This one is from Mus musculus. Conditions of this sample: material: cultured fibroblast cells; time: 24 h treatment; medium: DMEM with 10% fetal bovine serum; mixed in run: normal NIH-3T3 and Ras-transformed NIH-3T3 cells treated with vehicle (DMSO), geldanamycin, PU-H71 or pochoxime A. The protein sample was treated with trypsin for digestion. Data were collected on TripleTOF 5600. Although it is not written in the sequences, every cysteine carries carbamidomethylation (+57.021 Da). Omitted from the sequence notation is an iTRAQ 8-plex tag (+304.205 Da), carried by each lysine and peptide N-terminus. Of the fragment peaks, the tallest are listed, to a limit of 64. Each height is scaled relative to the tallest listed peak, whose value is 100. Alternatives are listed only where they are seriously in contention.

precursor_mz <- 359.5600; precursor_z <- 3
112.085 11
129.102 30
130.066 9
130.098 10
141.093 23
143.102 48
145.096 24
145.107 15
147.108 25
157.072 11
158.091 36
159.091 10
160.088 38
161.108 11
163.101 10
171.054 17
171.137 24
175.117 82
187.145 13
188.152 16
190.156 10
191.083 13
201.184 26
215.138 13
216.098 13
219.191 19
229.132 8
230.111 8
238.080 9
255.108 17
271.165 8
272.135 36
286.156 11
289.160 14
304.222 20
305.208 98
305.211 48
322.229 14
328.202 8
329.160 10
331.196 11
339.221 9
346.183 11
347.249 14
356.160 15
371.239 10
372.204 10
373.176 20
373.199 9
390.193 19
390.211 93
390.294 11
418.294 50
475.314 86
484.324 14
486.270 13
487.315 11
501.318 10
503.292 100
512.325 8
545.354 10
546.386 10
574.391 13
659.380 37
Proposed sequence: IGVITNR
Probability correct: 0.99
Modified residues: only the fixed ones; Formula: C40[13C]7H85N14[15N]O13; Precursor error: -6.9 ppm; Share of listed intensity explained: 48%; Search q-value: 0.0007; Order taken from the database: none
What each peak is: 112.085 -> Imm-R-NH3 | 158.091 -> y1-NH3 | 175.117 -> y1 | 215.138 -> int(IT) | 216.098 -> int(TN) | 272.135 -> y2-NH3 | 289.160 -> y2 | 305.211 -> cleaved tag | 372.204 -> y3-H2O | 373.176 -> y3-NH3 | 390.211 -> y3 | 390.294 -> a1 | 418.294 -> b1 | 475.314 -> b2 | 486.270 -> y4-NH3 | 503.292 -> y4 | 546.386 -> a3 | 574.391 -> b3 | 659.380 -> y6